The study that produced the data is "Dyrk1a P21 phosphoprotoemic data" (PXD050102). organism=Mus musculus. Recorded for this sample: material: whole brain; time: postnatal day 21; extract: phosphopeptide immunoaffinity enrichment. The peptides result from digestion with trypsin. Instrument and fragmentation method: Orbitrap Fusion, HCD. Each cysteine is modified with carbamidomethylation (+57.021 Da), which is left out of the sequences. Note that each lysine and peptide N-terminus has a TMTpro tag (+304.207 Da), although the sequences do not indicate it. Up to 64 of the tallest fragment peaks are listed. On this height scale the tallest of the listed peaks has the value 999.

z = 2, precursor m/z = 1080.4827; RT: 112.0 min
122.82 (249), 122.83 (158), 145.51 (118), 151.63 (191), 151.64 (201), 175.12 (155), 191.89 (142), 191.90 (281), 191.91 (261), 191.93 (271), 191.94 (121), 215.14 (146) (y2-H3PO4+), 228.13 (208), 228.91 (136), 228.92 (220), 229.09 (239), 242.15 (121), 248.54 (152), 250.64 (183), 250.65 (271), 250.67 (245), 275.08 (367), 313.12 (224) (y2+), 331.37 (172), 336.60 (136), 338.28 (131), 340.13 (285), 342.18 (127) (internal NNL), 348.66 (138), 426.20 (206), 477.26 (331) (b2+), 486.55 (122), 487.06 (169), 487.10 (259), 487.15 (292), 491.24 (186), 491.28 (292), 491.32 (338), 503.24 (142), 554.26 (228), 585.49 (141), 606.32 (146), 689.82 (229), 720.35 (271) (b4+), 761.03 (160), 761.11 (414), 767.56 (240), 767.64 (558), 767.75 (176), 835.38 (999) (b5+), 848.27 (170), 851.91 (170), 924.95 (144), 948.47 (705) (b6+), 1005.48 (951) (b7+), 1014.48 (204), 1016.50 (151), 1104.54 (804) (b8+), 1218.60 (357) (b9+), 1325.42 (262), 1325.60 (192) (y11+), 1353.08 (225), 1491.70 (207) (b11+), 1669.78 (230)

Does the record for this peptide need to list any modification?
Yes. Mods: phosphorylation on T16.

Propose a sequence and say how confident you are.
GDQDDLGVNCLQNNLT(+79.97)
Est. probability: 99%
Competing matches: -

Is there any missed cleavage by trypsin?
The peptide contains none.

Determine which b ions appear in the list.
b2, b4, b5, b6, b7, b8, b9 and b11.

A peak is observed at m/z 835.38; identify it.
m/z 835.38 represents b5+, namely the first 5 residues (GDQDD), charge 1+.

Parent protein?
Chondroitin sulfate proteoglycan 5 (Cspg5, Q71M36), residues 551 to 566.